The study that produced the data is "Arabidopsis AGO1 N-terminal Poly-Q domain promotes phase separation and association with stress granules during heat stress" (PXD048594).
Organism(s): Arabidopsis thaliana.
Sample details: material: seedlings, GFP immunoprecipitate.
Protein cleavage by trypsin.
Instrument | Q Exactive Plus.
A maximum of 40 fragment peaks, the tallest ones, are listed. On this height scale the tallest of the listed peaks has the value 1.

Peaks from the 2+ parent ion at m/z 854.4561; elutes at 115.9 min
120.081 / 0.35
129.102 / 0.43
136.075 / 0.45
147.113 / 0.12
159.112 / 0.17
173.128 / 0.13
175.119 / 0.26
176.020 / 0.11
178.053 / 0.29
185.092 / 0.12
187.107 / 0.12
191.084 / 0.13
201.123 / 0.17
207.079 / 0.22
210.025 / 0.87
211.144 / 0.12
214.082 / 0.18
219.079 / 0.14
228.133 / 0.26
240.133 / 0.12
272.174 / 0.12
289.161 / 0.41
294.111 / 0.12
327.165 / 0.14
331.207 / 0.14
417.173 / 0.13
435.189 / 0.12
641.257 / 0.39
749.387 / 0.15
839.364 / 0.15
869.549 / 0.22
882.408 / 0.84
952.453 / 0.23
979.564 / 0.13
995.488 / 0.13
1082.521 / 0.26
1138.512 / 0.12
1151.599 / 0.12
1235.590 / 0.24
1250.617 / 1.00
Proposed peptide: VKTTVINLPTPSYSMG 90%
Chemical formula: C76H126N18O24S
Calculated monoisotopic mass: 1706.8913 Da
Error: +3.7 ppm
Backbone bonds with an ion: 5 of 15
Precursor neutral mass: 1706.898 Da
Order not shown by the fragments: V1-N7, P9-T10, P11-Y13, M15-G16
Assigned peaks: 136.075 immonium Y, 207.079 y2, 211.144 b2-NH3, 294.111 y3, 641.257 y6, 839.364 y8, 869.549 b8, 952.453 y9